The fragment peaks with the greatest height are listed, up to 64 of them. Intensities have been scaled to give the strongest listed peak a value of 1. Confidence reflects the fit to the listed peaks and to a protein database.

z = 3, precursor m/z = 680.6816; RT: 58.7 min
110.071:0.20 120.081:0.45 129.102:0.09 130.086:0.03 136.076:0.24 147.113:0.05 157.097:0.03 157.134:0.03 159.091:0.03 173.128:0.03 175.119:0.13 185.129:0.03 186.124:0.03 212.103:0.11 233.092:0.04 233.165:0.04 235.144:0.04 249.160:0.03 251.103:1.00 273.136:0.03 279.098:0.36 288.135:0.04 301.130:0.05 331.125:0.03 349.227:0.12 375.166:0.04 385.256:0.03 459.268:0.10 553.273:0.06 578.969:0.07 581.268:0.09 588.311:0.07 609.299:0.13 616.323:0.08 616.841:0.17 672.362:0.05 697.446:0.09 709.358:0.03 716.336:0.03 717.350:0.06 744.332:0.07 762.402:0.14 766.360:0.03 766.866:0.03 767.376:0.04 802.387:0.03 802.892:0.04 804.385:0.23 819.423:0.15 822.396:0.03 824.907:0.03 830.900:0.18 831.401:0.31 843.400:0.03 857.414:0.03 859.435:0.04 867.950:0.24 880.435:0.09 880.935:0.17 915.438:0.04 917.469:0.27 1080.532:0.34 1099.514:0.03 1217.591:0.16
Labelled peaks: 175.119 (y1 +R), 385.256 (y3 +PL), 697.446 (y6 +GVR), 349.227 (y6^2), 616.841 (y11^2), 762.402 (y13^2 +YQ), 819.423 (y14^2 +N), 867.950 (y15^2 +P), 578.969 (y15^3), 672.362 (y12-NH3^2), 859.435 (y15-NH3^2), 288.135 (b3-H2O), 375.166 (int PNY), 120.081 (imm F), 136.076 (imm Y)
Call: GTFPNYQGSIYDGVRPLR [very likely, 90%]
Formula: C92H138N26O27
Mass error: +0.2 ppm
Explained intensity: 28%
Observed mass: 2039.023 Da
Order taken from the database: G1-F3, Y6-Q7, G8-D12, G13-R15, P16-L17
Looks chimeric with: DYVGADSLHYLSEEGVQR, charge 3, m/z 679.99; its peaks: 279.098 (b2), 459.268 (y4), 588.311 (y5), 717.350 (y6), 804.385 (y7), 917.469 (y8), 1080.532 (y9), 1217.591 (y10)

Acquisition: Digestion enzyme: trypsin. Tandem mass spectra were obtained on Orbitrap Exploris 480 by means of HCD fragmentation.